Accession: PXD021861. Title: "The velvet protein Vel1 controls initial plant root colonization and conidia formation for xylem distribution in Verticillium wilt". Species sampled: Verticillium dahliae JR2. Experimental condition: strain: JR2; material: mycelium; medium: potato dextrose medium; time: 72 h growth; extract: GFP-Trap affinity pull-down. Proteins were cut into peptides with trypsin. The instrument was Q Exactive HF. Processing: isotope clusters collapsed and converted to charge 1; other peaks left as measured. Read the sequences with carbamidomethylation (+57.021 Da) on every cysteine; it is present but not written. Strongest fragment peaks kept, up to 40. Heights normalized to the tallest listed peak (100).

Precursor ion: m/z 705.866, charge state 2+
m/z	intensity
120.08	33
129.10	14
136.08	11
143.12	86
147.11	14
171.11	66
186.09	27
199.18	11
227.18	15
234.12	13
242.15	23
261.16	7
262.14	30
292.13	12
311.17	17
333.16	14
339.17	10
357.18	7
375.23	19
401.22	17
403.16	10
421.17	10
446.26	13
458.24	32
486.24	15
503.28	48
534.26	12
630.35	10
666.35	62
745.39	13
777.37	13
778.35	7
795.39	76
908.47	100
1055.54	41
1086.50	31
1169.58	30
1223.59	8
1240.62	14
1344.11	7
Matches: {"GLANFLEYGAIDK": "secure"}
Theoretical neutral mass: 1409.7191 Da; Cleavages seen: 11 of 12; Protein's organism: Verticillium dahliae
Assigned peaks: F immonium (120.08) | y1-H2O (129.10) | Y immonium (136.08) | a2 (143.12) | y1 (147.11) | b2 (171.11) | int AN (186.09) | b3 (242.15) | int FL (261.16) | y2 (262.14) | int YGA (292.13) | int ANF (333.16) | b4-NH3 (339.17) | int GAID (357.18) | y3 (375.23) | int EYGA (421.17) | y4 (446.26) | b5-NH3 (486.24) | y5 (503.28) | y6 (666.35) | b7 (745.39) | y7-H2O (777.37) | y7-NH3 (778.35) | y7 (795.39) | y8 (908.47) | y9 (1055.54) | y10 (1169.58) | y11-NH3 (1223.59) | y11 (1240.62)